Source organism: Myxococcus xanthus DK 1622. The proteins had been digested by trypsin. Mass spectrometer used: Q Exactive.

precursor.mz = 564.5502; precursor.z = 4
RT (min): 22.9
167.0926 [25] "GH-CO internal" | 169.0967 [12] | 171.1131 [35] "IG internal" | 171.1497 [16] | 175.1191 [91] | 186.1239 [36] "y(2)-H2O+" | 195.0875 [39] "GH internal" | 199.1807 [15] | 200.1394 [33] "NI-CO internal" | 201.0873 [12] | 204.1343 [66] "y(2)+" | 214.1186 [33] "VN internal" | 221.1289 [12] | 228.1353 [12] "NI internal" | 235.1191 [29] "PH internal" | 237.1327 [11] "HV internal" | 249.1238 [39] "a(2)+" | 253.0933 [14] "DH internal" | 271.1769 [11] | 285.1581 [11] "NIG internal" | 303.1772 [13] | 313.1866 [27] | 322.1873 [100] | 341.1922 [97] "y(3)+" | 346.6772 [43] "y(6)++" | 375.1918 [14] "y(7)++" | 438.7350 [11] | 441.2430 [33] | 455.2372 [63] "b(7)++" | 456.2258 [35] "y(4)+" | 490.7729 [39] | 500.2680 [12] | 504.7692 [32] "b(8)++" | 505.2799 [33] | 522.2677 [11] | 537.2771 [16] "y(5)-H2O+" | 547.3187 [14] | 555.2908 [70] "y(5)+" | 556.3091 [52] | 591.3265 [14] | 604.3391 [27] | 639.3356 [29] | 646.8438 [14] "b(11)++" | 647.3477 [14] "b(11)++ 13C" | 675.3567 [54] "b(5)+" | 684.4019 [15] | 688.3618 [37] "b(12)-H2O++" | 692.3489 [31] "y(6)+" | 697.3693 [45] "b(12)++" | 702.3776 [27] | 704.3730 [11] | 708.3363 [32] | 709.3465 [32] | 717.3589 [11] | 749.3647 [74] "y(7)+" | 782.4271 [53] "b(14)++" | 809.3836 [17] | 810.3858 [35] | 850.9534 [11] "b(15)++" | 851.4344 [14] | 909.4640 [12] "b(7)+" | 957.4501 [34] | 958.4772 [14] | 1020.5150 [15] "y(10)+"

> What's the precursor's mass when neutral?
First m/z − 1.00728, then × 4: 2254.172 Da.

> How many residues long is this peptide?
Its length is 20 residues.

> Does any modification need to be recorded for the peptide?
No, nothing to report.

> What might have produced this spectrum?
FERNKPHVNIGTIGHVDHGK [confident]

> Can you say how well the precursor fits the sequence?
The calculated value is m/z 564.5503, and the resulting error is -0.1 ppm.

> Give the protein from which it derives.
Elongation factor Tu 2 (tuf2, Q1D776), residues 6 to 25; the same sequence is also encoded elsewhere (other genes: 1).